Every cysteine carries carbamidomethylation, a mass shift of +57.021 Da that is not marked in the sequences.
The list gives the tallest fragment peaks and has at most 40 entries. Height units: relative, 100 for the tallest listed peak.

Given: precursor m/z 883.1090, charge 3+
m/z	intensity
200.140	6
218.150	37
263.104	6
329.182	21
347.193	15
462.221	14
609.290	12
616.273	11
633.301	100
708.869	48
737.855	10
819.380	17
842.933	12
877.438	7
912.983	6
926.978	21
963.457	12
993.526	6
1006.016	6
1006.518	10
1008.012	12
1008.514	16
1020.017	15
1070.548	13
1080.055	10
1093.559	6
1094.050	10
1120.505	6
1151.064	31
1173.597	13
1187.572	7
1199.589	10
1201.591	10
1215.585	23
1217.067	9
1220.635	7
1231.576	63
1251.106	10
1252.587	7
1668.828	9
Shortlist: {"RYTPDWPSLDSRPLPAWFDEAK": "99%"}
Modified residues: none
Formula: C123H175N31O35
Error: +7.0 ppm
Precursor neutral mass: 2646.305 Da
Order taken from the database: R1-D5, P7-D10, S11-R12, P13-L14, P15-A16
Peak identities:
200.140 → y(2)-H2O
218.150 → y(2)
263.104 → int. FD
329.182 → y(3)-H2O
347.193 → y(3)
462.221 → y(4)
609.290 → y(5)
616.273 → b(5)-NH3
633.301 → b(5)
708.869 → y(12)++
737.855 → b(12)++
819.380 → b(6)
842.933 → b(14)++
877.438 → parent-NH3+++
926.978 → b(16)++
963.457 → y(8)
1008.012 → y(17)++
1008.514 → y(17)++ iso1
1020.017 → b(17)++
1093.559 → b(18)++
1151.064 → b(19)++
1173.597 → y(10)
1215.585 → b(20)++
1231.576 → b(10)
1251.106 → b(21)++

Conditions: The sample was taken from Homo sapiens. Sample details: material: colon mucosa biopsy; clinical group: rheumatoid arthritis, gastrointestinal healthy; method: label-free LC-MS/MS, Q Exactive Plus, positive DDA. Digested with trypsin. Fragmentation type: HCD.